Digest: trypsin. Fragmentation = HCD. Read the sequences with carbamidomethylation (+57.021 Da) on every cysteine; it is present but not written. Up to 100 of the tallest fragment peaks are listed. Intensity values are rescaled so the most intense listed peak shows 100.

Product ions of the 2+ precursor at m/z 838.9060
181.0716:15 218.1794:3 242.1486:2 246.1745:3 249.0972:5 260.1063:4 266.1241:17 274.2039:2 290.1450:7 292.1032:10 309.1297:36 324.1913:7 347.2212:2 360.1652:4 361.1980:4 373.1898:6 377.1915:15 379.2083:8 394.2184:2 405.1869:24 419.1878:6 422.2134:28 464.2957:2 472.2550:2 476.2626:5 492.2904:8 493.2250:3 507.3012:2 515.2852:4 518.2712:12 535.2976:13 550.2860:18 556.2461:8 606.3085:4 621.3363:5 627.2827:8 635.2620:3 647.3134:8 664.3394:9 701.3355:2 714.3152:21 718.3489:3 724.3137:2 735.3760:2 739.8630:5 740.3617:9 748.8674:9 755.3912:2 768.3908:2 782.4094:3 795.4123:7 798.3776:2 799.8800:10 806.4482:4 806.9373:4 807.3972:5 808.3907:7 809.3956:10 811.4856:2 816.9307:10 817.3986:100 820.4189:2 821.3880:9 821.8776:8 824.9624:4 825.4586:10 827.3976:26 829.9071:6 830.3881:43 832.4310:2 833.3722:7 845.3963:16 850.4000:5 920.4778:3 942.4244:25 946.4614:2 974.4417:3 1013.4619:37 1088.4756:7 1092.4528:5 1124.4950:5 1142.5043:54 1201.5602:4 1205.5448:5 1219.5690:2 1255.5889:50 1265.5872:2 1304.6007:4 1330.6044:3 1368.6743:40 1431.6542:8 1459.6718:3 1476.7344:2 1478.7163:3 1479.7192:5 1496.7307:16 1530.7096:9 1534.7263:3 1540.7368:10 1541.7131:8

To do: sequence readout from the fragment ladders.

The precursor's neutral mass is 1675.797 Da, given m/z 838.9060 and charge 2+.

From a start of water plus a proton (19.018), the y ions read from the C-terminal end:
y2 290.1450: +271.1272 = possibly D + R (order not shown)
y3 419.1878: +129.0428 = E
y4 556.2461: +137.0583 = H
y5 627.2827: +71.0366 = A
y6 714.3152: +87.0325 = S
y7 827.3976: +113.0824 = L/I
y8 942.4244: +115.0268 = D
y9 1013.4619: +71.0375 = A
y10 1142.5043: +129.0424 = E
y11 1255.5889: +113.0846 = L/I
y12 1368.6743: +113.0854 = L/I
y13 1496.7307: +128.0564 = Q
How far from the last y ion to MH+? 180.07 = H with the terminal +43.01

b series, read from the N-terminus, beginning at a proton (1.007):
b1 181.0716: +180.0643 = H with the terminal +43.01
b2 309.1297: +128.0581 = Q
b3 422.2134: +113.0837 = L/I
b4 535.2976: +113.0842 = L/I
b5 664.3394: +129.0418 = E
b6 735.3760: +71.0366 = A
b7 850.4000: +115.0240 = D

Partial sequence: [Carbamyl]-HQLLEADLSAHE[271.1272 Da]. Each L may be isoleucine.

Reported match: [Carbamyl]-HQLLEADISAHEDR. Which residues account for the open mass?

The gap of 271.1272 is DR, calculated 271.128.
The peptide's calculated mass is 1675.791 Da.

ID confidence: confident
Fragment assignments: 1142.5043 is y10 | 1255.5889 is y11 | 830.3881 is precursor-NH3^2+ | 1368.6743 is y12 | 1013.4619 is y9 | 309.1297 is b2 | 422.2134 is b3 | 827.3976 is y7 | 942.4244 is y8 | 405.1869 is b3-NH3 | 714.3152 is y6 | 1496.7307 is y13 | 181.0716 is b1 | 535.2976 is b4 | 518.2712 is b4-NH3 | 292.1032 is b2-NH3 | 809.3956 is y7-H2O | 748.8674 is y13^2+ | 664.3394 is b5 | 740.3617 is y13-NH3^2+ | 556.2461 is y4 | 647.3134 is b5-NH3 | 627.2827 is y5 | 290.1450 is y2 | 833.3722 is b7-NH3 | 419.1878 is y3 | 739.8630 is y13-H2O^2+ | 1124.4950 is y10-H2O | 850.4000 is b7 | 718.3489 is b6-NH3 | 1478.7163 is y13-H2O | 394.2184 is a3 | 735.3760 is b6 | 242.1486 is internal QL | 507.3012 is a4 | 946.4614 is b8-NH3